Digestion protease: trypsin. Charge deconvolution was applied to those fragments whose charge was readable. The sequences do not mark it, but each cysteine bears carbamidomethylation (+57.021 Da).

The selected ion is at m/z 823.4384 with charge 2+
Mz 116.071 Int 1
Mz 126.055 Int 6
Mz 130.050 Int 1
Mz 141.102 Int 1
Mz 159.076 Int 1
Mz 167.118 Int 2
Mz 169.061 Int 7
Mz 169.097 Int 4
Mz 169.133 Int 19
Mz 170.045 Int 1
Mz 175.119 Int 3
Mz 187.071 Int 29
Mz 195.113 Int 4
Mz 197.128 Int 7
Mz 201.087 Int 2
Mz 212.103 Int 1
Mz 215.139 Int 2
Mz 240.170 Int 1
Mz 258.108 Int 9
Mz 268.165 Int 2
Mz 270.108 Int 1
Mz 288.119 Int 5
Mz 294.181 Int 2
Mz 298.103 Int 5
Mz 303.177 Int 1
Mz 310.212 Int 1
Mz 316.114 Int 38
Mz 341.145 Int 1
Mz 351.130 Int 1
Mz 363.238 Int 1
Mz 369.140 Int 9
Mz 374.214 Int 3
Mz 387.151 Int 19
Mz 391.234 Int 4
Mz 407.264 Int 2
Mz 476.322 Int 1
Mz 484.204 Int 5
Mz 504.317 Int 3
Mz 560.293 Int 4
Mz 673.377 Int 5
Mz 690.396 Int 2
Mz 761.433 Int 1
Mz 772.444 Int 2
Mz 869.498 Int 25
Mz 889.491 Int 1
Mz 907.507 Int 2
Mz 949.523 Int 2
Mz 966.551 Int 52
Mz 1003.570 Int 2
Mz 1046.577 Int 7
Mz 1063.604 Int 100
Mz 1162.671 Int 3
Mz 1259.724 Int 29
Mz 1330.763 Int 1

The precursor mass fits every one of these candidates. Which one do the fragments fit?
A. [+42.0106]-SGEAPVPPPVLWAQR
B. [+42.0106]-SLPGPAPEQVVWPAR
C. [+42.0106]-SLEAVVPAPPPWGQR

A
In terms of matched b and y ions, the counts are 17 for A, 2 for B and 3 for C.

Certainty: 99%
Ion assignments:
175.119: y1 +R
303.177: y2 +Q
374.214: y3 +A
560.293: y4 +W
673.377: y5 +L
772.444: y6 +V
869.498: y7 +P
966.551: y8 +P
1063.604: y9 +P
1162.671: y10 +V
1259.724: y11 +P
1330.763: y12 +A
130.050: b1 +[+42.0106]-S
187.071: b2 +G
316.114: b3 +E
387.151: b4 +A
484.204: b5 +P
949.523: y8-NH3
1046.577: y9-NH3
169.061: b2-H2O
298.103: b3-H2O
369.140: b4-H2O
159.076: a2
288.119: a3
141.102: int. AP-CO
167.118: int. PP-CO
169.097: int. AP
169.133: int. PV-CO
195.113: int. PP
197.128: int. PV
201.087: int. EA
258.108: int. GEA
268.165: int. APV
294.181: int. PVP
310.212: int. PVL
391.234: int. PVPP
407.264: int. PPVL
504.317: int. PPPVL
690.396: int. PPPVLW